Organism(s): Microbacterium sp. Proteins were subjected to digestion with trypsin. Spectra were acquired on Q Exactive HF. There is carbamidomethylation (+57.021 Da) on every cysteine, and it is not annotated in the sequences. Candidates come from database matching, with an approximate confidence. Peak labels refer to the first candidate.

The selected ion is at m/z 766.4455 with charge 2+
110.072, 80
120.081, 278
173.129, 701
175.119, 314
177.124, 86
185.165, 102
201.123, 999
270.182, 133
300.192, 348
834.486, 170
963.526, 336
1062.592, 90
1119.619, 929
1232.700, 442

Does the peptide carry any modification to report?
None to report.

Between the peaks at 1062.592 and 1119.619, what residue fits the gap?
The difference is 57.027, which corresponds to glycine (G), residue mass 57.021.

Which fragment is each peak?
b2 at 201.123, y10 at 1119.619, a2 at 173.129, y11 at 1232.700, b3 at 300.192, y8 at 963.526, y1 at 175.119, imm F at 120.081, y7 at 834.486, internal VLG at 270.182, y9 at 1062.592

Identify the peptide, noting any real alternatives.
TVVLGVETNIAFLR
ID confidence: high